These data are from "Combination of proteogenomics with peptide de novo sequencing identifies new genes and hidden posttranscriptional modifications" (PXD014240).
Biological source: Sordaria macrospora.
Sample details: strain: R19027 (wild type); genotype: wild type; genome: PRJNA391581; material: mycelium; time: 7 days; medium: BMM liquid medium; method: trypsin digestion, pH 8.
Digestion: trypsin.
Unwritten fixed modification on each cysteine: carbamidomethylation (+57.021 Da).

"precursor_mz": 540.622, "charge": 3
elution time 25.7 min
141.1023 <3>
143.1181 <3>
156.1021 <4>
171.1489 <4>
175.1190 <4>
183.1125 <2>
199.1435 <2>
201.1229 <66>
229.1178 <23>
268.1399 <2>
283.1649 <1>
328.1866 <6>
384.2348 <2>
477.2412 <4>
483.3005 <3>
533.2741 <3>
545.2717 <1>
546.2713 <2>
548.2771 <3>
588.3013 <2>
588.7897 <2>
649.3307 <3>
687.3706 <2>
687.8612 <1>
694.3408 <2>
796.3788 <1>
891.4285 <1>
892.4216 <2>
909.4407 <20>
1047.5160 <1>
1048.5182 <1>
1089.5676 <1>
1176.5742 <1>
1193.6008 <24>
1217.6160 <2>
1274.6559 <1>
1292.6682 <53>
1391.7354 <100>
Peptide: DIVVQRPYTASSQR
How sure: confident
Monoisotopic mass: 1618.8427 Da
Intensity explained: 93%
Cleavages seen: 9 of 13
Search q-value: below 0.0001
Species: Sordaria macrospora
Observed mass: 1618.844 Da
Residues the ladder does not order: D1-I2, P7-Y8, S11-Q13
What each peak is:
141.1023 <3> [?]
143.1181 <3> [?]
156.1021 <4> [?]
171.1489 <4> [internal VV-CO]
175.1190 <4> [y1]
183.1125 <2> [?]
199.1435 <2> [internal VV]
201.1229 <66> [a2]
229.1178 <23> [b2]
268.1399 <2> [?]
283.1649 <1> [?]
328.1866 <6> [b3]
384.2348 <2> [internal VQR]
477.2412 <4> [y4]
483.3005 <3> [internal VVQR]
533.2741 <3> [y9²⁺]
545.2717 <1> [?]
546.2713 <2> [?]
548.2771 <3> [y5]
588.3013 <2> [y10-H2O²⁺]
588.7897 <2> [y10-NH3²⁺]
649.3307 <3> [y6]
687.3706 <2> [y12-H2O²⁺]
687.8612 <1> [y12-NH3²⁺]
694.3408 <2> [?]
796.3788 <1> [?]
891.4285 <1> [y8-H2O]
892.4216 <2> [y8-NH3]
909.4407 <20> [y8]
1047.5160 <1> [?]
1048.5182 <1> [y9-NH3]
1089.5676 <1> [?]
1176.5742 <1> [y10-NH3]
1193.6008 <24> [y10]
1217.6160 <2> [?]
1274.6559 <1> [y11-H2O]
1292.6682 <53> [y11]
1391.7354 <100> [y12]